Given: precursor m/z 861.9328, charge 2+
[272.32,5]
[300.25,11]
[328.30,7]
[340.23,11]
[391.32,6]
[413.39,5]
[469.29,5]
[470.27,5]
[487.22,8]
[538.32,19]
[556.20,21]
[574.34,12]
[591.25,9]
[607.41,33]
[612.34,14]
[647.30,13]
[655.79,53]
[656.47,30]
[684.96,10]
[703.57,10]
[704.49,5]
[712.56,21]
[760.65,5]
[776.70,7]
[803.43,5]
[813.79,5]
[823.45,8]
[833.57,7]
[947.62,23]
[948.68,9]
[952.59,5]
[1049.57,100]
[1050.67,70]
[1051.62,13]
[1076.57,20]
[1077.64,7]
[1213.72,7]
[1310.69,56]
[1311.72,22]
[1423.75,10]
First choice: (cam)-LELPHENELTVSER - about even, 60%; alternatively LE(cam)LPHENELTVSER - less likely, 15%; alternatively another sequence or form - less likely, 25%
Too few site-determining ions to place the modification firmly.
Peaks accounted for for the first candidate: 272.32 (a2), 300.25 (b2), 391.32 (y3), 413.39 (b3), 574.34 (y5-NH3), 591.25 (y5), 607.41 (y10^2), 647.30 (b5), 655.79 (y11^2), 703.57 (y12-H2O^2), 712.56 (y12^2), 833.57 (y7), 947.62 (y8), 948.68 (y8 M+1), 1076.57 (y9), 1077.64 (y9 M+1), 1213.72 (y10), 1310.69 (y11), 1311.72 (y11 M+1), 1423.75 (y12)

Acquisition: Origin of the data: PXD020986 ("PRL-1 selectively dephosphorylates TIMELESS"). Source organism: Drosophila melanogaster. Sample details: strain: S2; material: cells, immunoprecipitated gel band. Proteins were digested with trypsin. Acquisition details: instrument LTQ Orbitrap Elite, fragmentation CID. Fragment masses are of low resolution, good to about 0.5 m/z.